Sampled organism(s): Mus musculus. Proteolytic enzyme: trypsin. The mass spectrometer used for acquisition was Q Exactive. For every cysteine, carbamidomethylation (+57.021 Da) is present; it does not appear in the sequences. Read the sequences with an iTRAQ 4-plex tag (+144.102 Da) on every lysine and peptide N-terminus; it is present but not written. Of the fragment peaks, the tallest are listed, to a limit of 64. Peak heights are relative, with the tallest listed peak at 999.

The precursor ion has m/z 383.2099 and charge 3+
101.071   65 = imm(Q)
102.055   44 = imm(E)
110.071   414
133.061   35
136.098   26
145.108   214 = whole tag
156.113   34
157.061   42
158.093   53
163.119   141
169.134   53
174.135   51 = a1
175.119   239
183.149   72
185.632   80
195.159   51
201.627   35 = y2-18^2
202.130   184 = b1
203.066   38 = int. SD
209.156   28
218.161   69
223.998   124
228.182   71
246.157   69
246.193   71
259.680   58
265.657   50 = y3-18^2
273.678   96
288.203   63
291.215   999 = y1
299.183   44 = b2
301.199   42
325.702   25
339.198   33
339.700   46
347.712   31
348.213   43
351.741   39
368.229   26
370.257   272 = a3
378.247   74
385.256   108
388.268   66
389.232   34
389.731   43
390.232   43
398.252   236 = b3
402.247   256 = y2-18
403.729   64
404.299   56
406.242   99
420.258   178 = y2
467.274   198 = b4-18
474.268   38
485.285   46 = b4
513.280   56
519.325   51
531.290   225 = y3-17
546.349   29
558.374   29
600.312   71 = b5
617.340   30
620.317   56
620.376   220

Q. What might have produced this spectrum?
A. GPVSDQEK
Probability correct: 99%
Other candidates: none

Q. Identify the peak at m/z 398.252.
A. At m/z 398.252 the ion is b3, which denotes the first 3 residues (GPV), charge 1+.

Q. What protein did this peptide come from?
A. Diazepam-binding inhibitor-like 5 (Dbil5, O09035), residues 18 to 25.

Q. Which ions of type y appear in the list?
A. y1 and y2.